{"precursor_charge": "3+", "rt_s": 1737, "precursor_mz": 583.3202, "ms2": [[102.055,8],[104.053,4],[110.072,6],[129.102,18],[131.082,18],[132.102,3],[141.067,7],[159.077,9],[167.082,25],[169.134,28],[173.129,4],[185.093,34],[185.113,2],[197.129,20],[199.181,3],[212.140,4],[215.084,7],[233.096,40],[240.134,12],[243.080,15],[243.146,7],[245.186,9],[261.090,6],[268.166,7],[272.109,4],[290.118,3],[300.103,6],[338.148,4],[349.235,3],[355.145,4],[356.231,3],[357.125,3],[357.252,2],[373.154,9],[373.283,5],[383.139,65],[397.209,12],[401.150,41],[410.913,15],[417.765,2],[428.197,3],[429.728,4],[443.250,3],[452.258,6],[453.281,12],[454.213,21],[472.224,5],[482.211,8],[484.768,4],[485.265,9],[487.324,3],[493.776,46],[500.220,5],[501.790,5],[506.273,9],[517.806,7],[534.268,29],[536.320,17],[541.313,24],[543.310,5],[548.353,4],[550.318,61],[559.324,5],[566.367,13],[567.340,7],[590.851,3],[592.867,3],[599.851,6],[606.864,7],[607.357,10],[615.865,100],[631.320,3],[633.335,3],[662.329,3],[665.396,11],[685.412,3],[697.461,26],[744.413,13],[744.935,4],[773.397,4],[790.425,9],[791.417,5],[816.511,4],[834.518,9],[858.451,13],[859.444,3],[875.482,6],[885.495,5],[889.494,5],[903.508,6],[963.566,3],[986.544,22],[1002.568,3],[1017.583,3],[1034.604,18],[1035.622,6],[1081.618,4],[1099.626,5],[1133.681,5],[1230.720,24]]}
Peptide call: EMGTVPVAEHPLNKLI (prob. 0.99)
Mass error: +2.8 ppm | Matched intensity: 41% | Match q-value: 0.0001 | Neutral mass: 1746.939 Da
Labelled peaks: a1 (102.055); imm M (104.053); imm H (110.072); y1 (132.102); a2 (233.096); b2-H2O (243.080); y2 (245.186); b2 (261.090); internal-PVA (268.166); a3 (290.118); b3-H2O (300.103); internal-AEH (338.148); y6^2 (349.235); internal-LNK (356.231); y3 (373.283); internal-PVAE (397.209); b4-H2O (401.150); y7^2 (417.765); internal-PLNK (453.281); y4 (487.324); b5-H2O (500.220); y9^2 (517.806); internal-PVAEH (534.268); internal-PLNKL (566.367); y10^2 (567.340); y11-H2O^2 (606.864); y11-NH3^2 (607.357); y11^2 (615.865); b12^2 (631.320); y12^2 (665.396); y6 (697.461); y7 (834.518); y8 (963.566); y9-NH3 (1017.583); y9 (1034.604); y10 (1133.681); y11 (1230.720)

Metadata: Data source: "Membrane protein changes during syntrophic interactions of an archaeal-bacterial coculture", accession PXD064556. Species in the dataset: Nitratidesulfovibrio vulgaris str. Hildenborough and Methanococcus maripaludis S2. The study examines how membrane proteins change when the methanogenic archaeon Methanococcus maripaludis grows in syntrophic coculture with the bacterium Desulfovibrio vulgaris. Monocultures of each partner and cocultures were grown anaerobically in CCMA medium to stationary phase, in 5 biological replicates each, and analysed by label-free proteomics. Protease used: trypsin. Acquisition: HCD on Orbitrap Exploris 480.